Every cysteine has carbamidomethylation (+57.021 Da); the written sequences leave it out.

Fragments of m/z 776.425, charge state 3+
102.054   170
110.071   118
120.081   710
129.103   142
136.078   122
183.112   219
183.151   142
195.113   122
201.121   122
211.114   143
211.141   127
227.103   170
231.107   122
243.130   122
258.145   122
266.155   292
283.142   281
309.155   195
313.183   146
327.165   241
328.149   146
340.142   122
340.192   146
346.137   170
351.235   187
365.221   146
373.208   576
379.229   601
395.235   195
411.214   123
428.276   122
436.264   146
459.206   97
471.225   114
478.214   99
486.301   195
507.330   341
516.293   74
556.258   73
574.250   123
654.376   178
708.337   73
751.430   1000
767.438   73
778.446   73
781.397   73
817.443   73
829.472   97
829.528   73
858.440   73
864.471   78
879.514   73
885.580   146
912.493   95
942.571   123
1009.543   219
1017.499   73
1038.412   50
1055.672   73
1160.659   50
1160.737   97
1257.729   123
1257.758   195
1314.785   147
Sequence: (pyro)-QVEFSPTQLGPPLAKPPALPEK
Certainty: high, 90%
Molecular formula: C109H171N25O31; Monoisotopic mass: 2326.2573 Da; Backbone bonds with an ion: 8 of 21; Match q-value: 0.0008; Taxon: Oryctolagus cuniculus; Neutral mass: 2326.253 Da
Annotated peaks:
m/z 102.054: E immonium
m/z 120.081: F immonium
m/z 129.103: y1-18
m/z 183.112: a2
m/z 258.145: y2-18
m/z 309.155: internal PTQ-18
m/z 327.165: internal PTQ
m/z 373.208: y3
m/z 486.301: y4
m/z 507.330: internal PPLAK
m/z 574.250: b5
m/z 654.376: y6
m/z 751.430: y7
m/z 879.514: y8
m/z 912.493: b18-18^2
m/z 1257.758: y12
m/z 1314.785: y13

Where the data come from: The biological source of the sample is Oryctolagus cuniculus cuniculus. Pooled sperm membrane protein extracts resolved by 1D SDS-PAGE, 5 gel slices in-gel trypsin digested; nanoLC C18 30-min gradient on TripleTOF 5600, data-dependent acquisition for SWATH spectral library. Conditions of this sample: strain: paternal line R; material: spermatozoa. Proteolysis was carried out with trypsin. Instrument of acquisition: TripleTOF 5600.